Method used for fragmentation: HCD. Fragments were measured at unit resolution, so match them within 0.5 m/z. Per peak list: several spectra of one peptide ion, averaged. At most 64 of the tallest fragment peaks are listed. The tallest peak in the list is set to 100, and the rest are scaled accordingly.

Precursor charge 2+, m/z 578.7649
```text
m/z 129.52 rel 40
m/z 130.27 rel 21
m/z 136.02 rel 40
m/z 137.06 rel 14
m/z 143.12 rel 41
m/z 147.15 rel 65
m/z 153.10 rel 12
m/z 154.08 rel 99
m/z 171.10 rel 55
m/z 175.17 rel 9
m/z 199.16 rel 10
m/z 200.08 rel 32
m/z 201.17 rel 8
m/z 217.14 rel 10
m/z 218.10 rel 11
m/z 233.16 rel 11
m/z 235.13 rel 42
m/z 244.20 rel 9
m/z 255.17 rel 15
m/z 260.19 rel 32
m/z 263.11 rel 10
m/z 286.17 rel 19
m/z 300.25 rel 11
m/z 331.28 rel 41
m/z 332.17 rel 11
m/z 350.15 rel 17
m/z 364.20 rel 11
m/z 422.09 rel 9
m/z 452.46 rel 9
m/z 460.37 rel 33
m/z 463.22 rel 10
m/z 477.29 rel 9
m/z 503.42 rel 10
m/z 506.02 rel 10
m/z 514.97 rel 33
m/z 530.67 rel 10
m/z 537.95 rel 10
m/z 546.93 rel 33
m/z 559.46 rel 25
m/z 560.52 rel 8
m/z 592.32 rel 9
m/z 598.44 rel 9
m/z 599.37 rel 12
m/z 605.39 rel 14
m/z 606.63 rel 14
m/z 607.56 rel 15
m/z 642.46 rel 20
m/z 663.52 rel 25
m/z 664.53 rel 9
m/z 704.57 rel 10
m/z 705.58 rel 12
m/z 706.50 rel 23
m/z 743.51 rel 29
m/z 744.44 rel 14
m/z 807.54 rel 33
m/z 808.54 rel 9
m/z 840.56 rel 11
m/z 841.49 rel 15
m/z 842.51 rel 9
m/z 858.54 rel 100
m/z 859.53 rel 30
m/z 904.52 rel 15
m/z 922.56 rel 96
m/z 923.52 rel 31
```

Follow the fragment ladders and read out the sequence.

With m/z 578.7649 and charge 2+, the precursor has a neutral mass of 1155.515 Da.

y fragments, read from the C-terminus, starting with one water and one proton (19.018):
y1 147.15: +128.13 = K/Q
y2 260.19: +113.04 = L/I
y3 331.28: +71.09 = A
y4 460.37: +129.09 = E
y5 559.46: +99.09 = V
y6 706.50: +147.04 = perhaps F, or M(+15.99)
y7 807.54: +101.04 = T
y8 922.56: +115.02 = D
The gap from the last y ion to the whole peptide (MH+) is 233.96, which corresponds to a gap that this step does not resolve

b ladder, read from the N-terminal end, beginning with a proton (1.007):
b? 235.13: +234.12 = a gap that this step does not resolve
b? 350.15: +115.02 = D

From these steps alone: [gap 234.12]DT[gap 147.04]VEAL(K/Q). Leu and Ile weigh the same, so both are written L.

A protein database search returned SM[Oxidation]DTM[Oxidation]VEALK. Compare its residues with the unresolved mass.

SM[Oxidation] weighs 234.067, for the gap of 234.12.
M[Oxidation] weighs 147.035, for the gap of 147.04.
Calculated mass 1155.515 Da; observed 1155.515 Da.

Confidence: 99%
Assigned peaks:
| m/z | ion |
|---|---|
| 147.15 | y1 |
| 217.14 | b2-18 |
| 235.13 | b2 |
| 260.19 | y2 |
| 331.28 | y3 |
| 350.15 | b3 |
| 460.37 | y4 |
| 559.46 | y5 |
| 560.52 | y5 isotope |
| 706.50 | y6 |
| 807.54 | y7 |
| 808.54 | y7 isotope |
| 904.52 | y8-18 |
| 922.56 | y8 |
| 923.52 | y8 isotope |